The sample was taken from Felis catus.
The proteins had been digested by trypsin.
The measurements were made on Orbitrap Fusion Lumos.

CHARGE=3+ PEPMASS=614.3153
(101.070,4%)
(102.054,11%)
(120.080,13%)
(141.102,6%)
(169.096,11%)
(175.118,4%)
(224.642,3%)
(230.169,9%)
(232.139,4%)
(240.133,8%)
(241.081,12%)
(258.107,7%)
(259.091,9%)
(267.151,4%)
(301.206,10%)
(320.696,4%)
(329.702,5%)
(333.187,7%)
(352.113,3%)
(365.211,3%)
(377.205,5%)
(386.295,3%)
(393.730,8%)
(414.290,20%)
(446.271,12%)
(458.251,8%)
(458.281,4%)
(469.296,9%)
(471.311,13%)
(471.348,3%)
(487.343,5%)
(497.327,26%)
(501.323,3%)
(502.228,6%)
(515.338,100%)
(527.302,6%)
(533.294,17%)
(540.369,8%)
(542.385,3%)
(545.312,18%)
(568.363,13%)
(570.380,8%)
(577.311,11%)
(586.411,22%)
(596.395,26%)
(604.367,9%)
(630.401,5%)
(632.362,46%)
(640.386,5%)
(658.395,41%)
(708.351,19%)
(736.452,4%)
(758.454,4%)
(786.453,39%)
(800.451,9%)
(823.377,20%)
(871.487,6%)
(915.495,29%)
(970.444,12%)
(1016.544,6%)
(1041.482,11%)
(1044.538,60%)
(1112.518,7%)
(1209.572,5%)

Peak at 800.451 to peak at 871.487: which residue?
The gap amounts to 71.036; the matching residue is alanine (A) at residue mass 71.037.

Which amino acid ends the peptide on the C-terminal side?
The residue is arginine (R).

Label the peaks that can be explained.
b4 (632.362), y7 (823.377), y6 (708.351), b3 (533.294), b4-CH4SO (568.363), imm(F) (120.080), y4 (446.271), y8 (970.444), y9 (1041.482), y5 (577.311), b3-CH4SO (469.296), intact tag (230.169), b6 (800.451), a4 (604.367), int. PAA (240.133), y10 (1112.518), y3 (333.187), b7 (871.487), int. PAAFD (502.228), b1 (377.205), y11 (1209.572), b6-CH4SO (736.452), y1 (175.118), y2 (232.139)

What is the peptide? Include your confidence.
1) [TMT6plex]-M[Oxidation]VGVPAAFDMMLTGR	99%

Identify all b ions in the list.
b1, b3, b4, b6 and b7.